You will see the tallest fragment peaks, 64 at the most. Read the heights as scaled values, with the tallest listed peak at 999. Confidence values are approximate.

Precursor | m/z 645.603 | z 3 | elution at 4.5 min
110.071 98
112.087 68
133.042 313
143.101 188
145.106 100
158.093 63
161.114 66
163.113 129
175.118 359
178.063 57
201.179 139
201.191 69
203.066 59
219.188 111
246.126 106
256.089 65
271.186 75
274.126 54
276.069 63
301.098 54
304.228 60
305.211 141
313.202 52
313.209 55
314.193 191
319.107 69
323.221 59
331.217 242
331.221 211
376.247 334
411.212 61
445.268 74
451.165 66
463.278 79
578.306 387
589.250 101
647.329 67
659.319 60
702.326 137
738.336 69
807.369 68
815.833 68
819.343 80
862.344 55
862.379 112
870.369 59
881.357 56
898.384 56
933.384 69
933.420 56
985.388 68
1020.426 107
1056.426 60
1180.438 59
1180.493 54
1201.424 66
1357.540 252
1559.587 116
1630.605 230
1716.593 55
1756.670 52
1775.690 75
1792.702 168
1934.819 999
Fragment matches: 175.118 y1 +R | 331.221 y2 +R | 1357.540 y10 | 1559.587 y12 +SD | 376.247 b1 +[+304.2054]-A | 463.278 b2 +S | 578.306 b3 +D | 738.336 b4 +C[+57.0215] | 898.384 b5 +C[+57.0215] | 985.388 b6 +S | 1056.426 b7 +A | 158.093 y1-NH3 | 313.209 y2-H2O | 314.193 y2-NH3 | 589.250 y4-NH3 | 702.326 y5-NH3 | 862.379 y6-NH3 | 933.420 y7-NH3 | 1020.426 y8-NH3 | 445.268 b2-H2O | 870.369 a5 | 1934.819 precursor | 301.098 int. C[+57.0215]SA-H2O | 319.107 int. C[+57.0215]SA | 112.087 R-NH3 immonium | 133.042 C(cam) immonium | 305.211 intact tag
Rank 1: [+304.2054]-ASDC[+57.0215]C[+57.0215]SAC[+57.0215]IC[+57.0215]DRR
Probability correct: 99%
PTMs: an iTRAQ 8-plex tag on the N-terminus, carbamidomethylation on C4, carbamidomethylation on C5, carbamidomethylation on C8 and carbamidomethylation on C10; Molecular formula: C65[13C]7H123N26[15N]O27S4; Theoretical neutral mass: 1933.8170 Da; Share of listed intensity explained: 59%; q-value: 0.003; Neutral mass: 1933.787 Da; Specificity: one end was not made by the enzyme

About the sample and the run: Source organism: Arachis hypogaea. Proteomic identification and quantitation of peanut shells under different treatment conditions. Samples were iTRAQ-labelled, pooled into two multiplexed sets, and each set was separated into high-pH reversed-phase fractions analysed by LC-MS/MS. Sample details: run type: fraction series; material: shell; extract: high-pH reversed-phase peptide fraction; itraq channels: mixed treatment conditions. Protein digestion was performed with trypsin. Spectra from TripleTOF 5600.